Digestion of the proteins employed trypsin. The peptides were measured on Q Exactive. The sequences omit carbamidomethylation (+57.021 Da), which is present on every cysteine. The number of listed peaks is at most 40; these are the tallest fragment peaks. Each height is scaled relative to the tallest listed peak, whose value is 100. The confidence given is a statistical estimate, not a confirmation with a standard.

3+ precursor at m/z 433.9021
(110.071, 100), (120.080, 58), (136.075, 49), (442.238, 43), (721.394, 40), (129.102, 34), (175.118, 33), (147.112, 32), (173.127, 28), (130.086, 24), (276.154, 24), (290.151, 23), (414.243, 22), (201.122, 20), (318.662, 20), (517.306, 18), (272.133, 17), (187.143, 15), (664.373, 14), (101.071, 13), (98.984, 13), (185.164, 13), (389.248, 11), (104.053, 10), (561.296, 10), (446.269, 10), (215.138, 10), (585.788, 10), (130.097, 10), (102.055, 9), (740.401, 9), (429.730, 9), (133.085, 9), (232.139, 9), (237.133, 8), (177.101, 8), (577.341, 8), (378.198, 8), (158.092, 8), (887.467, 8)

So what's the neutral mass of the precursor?
M = (m/z − 1.00728) × 3 = 1298.684 Da.

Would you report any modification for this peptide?
No reportable modification.

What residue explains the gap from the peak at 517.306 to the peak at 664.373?
Difference 147.067, in line with phenylalanine (F) (residue mass 147.068).

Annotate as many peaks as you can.
y(1)+ 175.118, y(3)+ 389.248, y(4)+ 517.306, y(5)+ 664.373, y(6)+ 721.394, y(7)++ 429.730, b(2)+ 272.133, b(4)+ 442.238, b(5)++ 290.151, b(6)++ 318.662, y(1)-NH3+ 158.092, a(4)+ 414.243, int. IT-CO 187.143, int. IT 215.138, immonium Q 101.071, immonium H 110.071, immonium F 120.080

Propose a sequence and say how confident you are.
RDGLHGFQITR, probability 0.99

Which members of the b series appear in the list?
b2, b4, b5 and b6.

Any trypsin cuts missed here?
The enzyme failed to cut after R1, giving a count of 1.

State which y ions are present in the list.
y1, y3, y4, y5, y6 and y7.